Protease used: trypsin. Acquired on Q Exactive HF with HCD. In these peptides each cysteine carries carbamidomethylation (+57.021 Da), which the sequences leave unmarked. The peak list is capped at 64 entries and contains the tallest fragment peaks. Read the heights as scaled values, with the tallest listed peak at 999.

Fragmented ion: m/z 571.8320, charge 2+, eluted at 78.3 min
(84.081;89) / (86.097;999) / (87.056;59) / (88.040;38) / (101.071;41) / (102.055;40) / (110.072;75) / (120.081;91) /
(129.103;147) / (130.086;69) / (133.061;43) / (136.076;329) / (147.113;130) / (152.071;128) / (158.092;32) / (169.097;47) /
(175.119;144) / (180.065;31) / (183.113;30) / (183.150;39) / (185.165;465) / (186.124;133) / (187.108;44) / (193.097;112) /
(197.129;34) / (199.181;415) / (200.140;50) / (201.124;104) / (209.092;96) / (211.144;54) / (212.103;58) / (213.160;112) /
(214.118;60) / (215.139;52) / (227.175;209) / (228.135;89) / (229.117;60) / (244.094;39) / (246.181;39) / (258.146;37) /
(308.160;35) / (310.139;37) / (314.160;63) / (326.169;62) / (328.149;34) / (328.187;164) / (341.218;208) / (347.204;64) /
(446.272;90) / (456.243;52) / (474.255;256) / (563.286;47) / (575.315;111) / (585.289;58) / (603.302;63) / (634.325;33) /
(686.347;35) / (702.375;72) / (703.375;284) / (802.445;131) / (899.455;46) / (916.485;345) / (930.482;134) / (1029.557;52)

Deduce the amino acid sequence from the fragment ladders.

The precursor ion at m/z 571.8320 carries charge 2+, so its neutral mass is 1141.649 Da.

From the C-terminus, the y series, with water plus one proton (19.018) as its origin:
y1 175.119: +156.101 = R
y3 347.204: +172.085 = tentatively A + T, order unknown
y4 446.272: +99.068 = V
y5 575.315: +129.043 = E
y6 703.375: +128.060 = Q
y7 802.445: +99.070 = V
y8 916.485: +114.040 = N
From: last y ion; to: whole peptide (MH+); difference: 226.17 = possibly L/I + L/I

The b series is read from the N-terminus and starts from a proton (1.007):
b2 227.175: +226.168 = possibly L/I + L/I
b3 341.218: +114.043 = N

Combined: [gap 226.168]NVQEV[gap 172.085]R. These steps give only the mass of each gap.

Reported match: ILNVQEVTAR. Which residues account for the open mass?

226.168 = IL (calculated 226.168)
172.085 = TA (calculated 172.085)
Whole peptide: calculated 1141.646 Da, measured 1141.649.

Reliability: near certain, 99%
Assignments:
y1+ 175.119
y3+ 347.204
y4+ 446.272
y5+ 575.315
y6+ 703.375
y7+ 802.445
y8+ 916.485
b2+ 227.175
b3+ 341.218
y1-NH3+ 158.092
y6-NH3+ 686.347
y8-NH3+ 899.455
a2+ 199.181
int(VT-H2O) 183.113
int(NV-CO) 186.124
int(LN-CO) 200.140
int(VT) 201.124
int(NV) 214.118
int(LN) 228.135
int(EV) 229.117
int(VQEV) 456.243
immonium L/I 86.097
immonium N 87.056
immonium Q 101.071
immonium E 102.055